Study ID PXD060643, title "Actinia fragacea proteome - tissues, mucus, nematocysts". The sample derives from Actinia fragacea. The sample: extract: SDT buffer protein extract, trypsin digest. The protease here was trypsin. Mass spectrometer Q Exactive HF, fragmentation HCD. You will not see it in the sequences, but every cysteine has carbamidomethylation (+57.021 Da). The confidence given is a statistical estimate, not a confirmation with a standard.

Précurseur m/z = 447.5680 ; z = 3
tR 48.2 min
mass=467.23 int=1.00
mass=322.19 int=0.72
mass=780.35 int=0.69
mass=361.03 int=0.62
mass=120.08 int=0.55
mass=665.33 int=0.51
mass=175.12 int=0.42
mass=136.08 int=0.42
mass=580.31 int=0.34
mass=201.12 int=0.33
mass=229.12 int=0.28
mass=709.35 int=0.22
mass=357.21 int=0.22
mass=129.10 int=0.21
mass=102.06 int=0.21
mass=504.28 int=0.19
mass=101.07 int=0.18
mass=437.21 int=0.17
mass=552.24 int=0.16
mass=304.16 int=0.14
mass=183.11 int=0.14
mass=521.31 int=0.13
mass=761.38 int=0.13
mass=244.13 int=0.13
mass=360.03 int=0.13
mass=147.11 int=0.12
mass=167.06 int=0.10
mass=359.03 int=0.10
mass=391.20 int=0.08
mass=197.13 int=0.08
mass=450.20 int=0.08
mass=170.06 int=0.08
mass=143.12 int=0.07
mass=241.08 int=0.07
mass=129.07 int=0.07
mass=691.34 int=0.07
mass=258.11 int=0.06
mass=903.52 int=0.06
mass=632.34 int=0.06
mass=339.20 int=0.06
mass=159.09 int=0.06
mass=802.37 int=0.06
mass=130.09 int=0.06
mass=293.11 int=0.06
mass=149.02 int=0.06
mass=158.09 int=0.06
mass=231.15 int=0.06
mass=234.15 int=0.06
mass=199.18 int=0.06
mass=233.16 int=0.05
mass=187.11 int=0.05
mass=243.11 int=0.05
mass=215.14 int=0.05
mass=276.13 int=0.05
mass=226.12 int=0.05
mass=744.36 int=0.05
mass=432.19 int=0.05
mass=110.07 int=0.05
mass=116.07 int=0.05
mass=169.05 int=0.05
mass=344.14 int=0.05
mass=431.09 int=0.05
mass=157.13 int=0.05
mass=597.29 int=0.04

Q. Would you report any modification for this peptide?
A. None to report.

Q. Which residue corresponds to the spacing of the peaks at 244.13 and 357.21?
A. Gap 113.08: leucine or isoleucine (L/I), residue mass 113.08.

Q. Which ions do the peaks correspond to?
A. 175.12: y_1 | 304.16: y_2 | 467.23: y_3 | 580.31: y_4 | 709.35: y_5 | 244.13: b_2 | 357.21: b_3 | 504.28: b_4 | 632.34: b_5 | 761.38: b_6 | 158.09: y_1-NH3 | 450.20: y_3-NH3 | 691.34: y_5-H2O | 226.12: b_2-H2O | 339.20: b_3-H2O | 744.36: b_6-NH3 | 101.07: Q immonium | 102.06: E immonium | 120.08: F immonium | 136.08: Y immonium

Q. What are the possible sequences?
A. KDIFQEIYER [99%]

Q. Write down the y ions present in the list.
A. y1, y2, y3, y4 and y5.

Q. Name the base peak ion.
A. That peak, m/z 467.23, is y_3: the last 3 residues (YER), charge 1+.

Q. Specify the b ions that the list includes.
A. b2, b3, b4, b5 and b6.